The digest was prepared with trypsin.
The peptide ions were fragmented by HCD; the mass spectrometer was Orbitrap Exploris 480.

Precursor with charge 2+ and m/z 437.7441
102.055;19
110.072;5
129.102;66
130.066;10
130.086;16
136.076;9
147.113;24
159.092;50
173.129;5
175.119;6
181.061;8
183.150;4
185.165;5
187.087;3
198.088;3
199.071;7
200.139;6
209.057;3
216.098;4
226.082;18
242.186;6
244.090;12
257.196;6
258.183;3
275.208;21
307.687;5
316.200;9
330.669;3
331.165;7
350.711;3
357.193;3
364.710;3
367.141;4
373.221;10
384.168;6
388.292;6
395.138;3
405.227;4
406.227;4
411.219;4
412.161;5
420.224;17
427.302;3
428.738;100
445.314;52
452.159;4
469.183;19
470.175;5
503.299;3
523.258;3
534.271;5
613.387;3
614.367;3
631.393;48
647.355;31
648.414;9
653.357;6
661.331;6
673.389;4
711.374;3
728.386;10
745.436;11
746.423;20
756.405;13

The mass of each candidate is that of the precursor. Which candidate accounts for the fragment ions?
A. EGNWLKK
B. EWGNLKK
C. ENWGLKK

Candidate C: ENWGLKK. The number of matched b and y ions is 6 for A, 6 for B and 9 for C.

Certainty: very strong, 99%
Annotated peaks: 102.06 a1+, 129.10 y1-H2O+, 130.09 y1-NH3+, 147.11 y1+, 159.09 imm W, 216.10 a2+, 226.08 b2-H2O+, 242.19 internal LK, 244.09 b2+, 257.20 y2-H2O+, 258.18 y2-NH3+, 275.21 y2+, 307.69 y5-NH3++, 316.20 y5++, 357.19 internal WGL, 364.71 y6-NH3++, 373.22 y6++, 388.29 y3+, 412.16 b3-H2O+, 427.30 y4-H2O+, 428.74 precursor-H2O++, 445.31 y4+, 469.18 b4-H2O+, 614.37 y5-NH3+, 631.39 y5+, 745.44 y6+